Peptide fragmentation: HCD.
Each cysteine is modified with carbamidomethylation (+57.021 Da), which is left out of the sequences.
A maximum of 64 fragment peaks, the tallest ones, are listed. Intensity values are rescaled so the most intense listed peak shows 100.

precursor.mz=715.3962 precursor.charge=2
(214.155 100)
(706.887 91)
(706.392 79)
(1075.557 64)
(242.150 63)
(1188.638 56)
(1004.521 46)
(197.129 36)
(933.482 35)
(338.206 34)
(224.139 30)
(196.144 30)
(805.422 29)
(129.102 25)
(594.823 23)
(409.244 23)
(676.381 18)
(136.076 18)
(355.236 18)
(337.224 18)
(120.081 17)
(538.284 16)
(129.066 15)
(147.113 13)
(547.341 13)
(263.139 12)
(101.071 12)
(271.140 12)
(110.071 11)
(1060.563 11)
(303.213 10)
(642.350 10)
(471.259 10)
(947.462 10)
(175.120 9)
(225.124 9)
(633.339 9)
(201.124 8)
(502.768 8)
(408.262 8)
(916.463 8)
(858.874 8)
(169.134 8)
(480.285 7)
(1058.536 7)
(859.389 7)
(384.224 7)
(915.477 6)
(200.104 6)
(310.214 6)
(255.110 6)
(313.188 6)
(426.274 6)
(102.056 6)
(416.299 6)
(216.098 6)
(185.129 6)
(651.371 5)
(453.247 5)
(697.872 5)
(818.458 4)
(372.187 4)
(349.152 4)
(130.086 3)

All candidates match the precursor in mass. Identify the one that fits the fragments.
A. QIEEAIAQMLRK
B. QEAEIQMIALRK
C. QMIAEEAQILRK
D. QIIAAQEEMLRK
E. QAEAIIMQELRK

Answer: D
Ion types: b and y; matched: 9 for A, 5 for B, 5 for C, 18 for D and 6 for E.

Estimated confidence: firm, 99%
Labelled peaks:
* 214.155 = a2
* 706.887 = prec-NH3++
* 706.392 = prec-H2O++
* 1075.557 = y9
* 242.150 = b2
* 1188.638 = y10
* 1004.521 = y8
* 933.482 = y7
* 338.206 = b3-NH3
* 224.139 = b2-H2O
* 805.422 = y6
* 129.102 = y1-H2O
* 594.823 = y10++
* 409.244 = b4-NH3
* 676.381 = y5
* 355.236 = b3
* 337.224 = b3-H2O
* 538.284 = y9++
* 147.113 = y1
* 547.341 = y4
* 101.071 = a1
* 271.140 = int(AAQ)
* 303.213 = y2
* 642.350 = b11++
* 225.124 = b2-NH3
* 633.339 = b11-H2O++
* 502.768 = y8++
* 408.262 = b4-H2O
* 916.463 = y7-NH3
* 480.285 = b5-NH3
* 1058.536 = y9-NH3
* 384.224 = int(IAAQ)
* 915.477 = y7-H2O
* 200.104 = int(AQ)
* 426.274 = b4
* 102.056 = imm(E)
* 416.299 = y3
* 185.129 = int(IA)
* 651.371 = y11++
* 130.086 = y1-NH3